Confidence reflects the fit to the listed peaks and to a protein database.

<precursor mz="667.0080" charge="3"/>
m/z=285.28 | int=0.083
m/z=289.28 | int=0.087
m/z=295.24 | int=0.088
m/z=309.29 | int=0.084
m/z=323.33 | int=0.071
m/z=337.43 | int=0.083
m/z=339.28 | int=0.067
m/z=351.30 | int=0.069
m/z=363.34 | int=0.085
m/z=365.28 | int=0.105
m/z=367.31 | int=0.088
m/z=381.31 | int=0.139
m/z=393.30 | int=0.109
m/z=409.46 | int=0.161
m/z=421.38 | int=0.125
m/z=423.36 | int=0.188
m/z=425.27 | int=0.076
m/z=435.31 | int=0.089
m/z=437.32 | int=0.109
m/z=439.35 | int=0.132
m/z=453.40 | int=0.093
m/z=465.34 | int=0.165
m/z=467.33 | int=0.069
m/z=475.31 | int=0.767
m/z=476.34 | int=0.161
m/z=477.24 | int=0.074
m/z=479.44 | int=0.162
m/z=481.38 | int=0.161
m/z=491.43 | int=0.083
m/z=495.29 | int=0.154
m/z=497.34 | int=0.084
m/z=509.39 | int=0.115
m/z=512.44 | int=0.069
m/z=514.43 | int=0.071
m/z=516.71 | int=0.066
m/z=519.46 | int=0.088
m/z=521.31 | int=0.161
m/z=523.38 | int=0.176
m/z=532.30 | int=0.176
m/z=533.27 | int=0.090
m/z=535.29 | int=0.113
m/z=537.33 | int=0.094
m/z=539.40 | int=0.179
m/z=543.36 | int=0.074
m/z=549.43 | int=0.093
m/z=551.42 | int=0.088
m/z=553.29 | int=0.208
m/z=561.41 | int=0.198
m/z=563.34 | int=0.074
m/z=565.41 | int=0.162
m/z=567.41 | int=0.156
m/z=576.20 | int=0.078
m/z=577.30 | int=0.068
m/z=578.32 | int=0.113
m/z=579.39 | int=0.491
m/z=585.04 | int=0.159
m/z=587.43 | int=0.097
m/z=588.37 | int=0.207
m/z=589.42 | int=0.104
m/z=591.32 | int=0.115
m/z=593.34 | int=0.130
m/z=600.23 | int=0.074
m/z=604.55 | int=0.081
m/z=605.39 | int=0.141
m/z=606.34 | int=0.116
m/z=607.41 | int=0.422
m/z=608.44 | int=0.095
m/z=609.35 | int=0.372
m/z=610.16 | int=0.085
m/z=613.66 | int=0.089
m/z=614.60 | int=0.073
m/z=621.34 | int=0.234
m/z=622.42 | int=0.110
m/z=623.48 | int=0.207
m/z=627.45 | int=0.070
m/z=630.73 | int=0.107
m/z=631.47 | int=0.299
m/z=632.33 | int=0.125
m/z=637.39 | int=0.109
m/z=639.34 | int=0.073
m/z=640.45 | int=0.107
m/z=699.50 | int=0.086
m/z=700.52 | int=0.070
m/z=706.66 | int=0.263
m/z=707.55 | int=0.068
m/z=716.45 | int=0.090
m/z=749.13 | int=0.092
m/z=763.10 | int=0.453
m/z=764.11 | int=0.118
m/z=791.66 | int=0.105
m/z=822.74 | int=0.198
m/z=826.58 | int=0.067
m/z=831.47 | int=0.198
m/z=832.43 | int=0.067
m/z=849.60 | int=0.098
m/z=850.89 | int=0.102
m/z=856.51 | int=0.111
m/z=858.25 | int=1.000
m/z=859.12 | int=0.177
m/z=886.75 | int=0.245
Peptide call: (cam)-NLADEVKDLLDQIGEGGR - less likely, 35%; alternatively NLAD(cam)EVKDLLDQIGEGGR - less likely, 15%; alternatively NLADE(cam)VKDLLDQIGEGGR - less likely, 10%
Explained peaks (top candidate): 285.28 b2 | 289.28 y3 | 339.28 b3-NH3 | 475.31 y5 | 476.34 y5 13C | 585.04 b10²⁺ | 588.37 y6 | 589.42 y6 13C | 600.23 b5 | 706.66 b12²⁺ | 716.45 y7 | 763.10 b13²⁺ | 791.66 b14²⁺ | 822.74 y15²⁺ | 831.47 y8 | 832.43 y8 13C | 858.25 y16²⁺

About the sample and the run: Species of origin: Drosophila melanogaster. Tandem affinity purification (protein G/streptavidin GSTAP tag, TEV cleavage) of dipeptide proteins from fly heads; trypsin digestion; C8 tip cleanup; nanoLC C18 90 min gradient; LTQ Orbitrap Velos top-15 DDA with CID; Mascot search. Conditions of this sample: material: brain (adult neurons); genotype: elavGS-driven polyPR (90-100 repeats) with GSTAP tag; treatment: bait: polyPR; extract: tandem affinity purification (GSTAP). Proteins were digested with trypsin. Which instrument and fragmentation? LTQ Orbitrap Velos and CID. Low-resolution MS/MS; allow 0.5 m/z on fragment masses.